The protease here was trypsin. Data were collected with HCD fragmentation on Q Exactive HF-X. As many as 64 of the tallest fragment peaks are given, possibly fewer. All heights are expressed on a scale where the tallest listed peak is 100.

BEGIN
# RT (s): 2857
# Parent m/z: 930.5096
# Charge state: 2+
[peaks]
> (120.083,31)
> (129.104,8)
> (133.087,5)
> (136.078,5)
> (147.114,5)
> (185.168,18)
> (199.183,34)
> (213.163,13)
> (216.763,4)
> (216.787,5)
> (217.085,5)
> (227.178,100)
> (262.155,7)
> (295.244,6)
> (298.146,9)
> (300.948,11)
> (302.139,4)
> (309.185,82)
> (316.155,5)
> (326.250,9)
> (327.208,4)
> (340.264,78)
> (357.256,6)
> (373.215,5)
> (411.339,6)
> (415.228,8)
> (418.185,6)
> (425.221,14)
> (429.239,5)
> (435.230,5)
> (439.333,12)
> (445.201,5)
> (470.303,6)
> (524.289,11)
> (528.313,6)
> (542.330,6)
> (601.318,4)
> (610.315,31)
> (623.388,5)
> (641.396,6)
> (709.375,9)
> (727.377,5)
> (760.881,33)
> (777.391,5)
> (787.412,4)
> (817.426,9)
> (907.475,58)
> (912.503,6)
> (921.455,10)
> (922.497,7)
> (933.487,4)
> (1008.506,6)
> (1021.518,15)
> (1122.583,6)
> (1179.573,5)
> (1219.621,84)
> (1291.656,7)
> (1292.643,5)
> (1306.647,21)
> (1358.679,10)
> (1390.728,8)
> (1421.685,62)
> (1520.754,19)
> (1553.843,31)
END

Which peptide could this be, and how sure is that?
{"LIIVN(+0.98)SPTNPTGQVYSR": "99%"}

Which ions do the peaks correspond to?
{"136.078": "Imm-Y", "185.168": "int IV-CO", "199.183": "a2+", "213.163": "int IV", "227.178": "b2+", "262.155": "y2+", "302.139": "int VN(+0.98)S", "326.250": "int IIV", "340.264": "b3+", "411.339": "a4+", "425.221": "y3+", "439.333": "b4+", "524.289": "y4+", "610.315": "y11++", "623.388": "b6-H2O+", "641.396": "b6+", "709.375": "y6+", "760.881": "y14++", "817.426": "y15++", "907.475": "y8+", "1021.518": "y9+", "1219.621": "y11+", "1306.647": "y12+", "1421.685": "y13+", "1520.754": "y14+"}

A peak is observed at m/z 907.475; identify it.
Identity of m/z 907.475: y8+ - the last 8 residues (PTGQVYSR), charge 1+.

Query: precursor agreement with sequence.
Computed m/z 930.4967, giving +13.8 ppm error.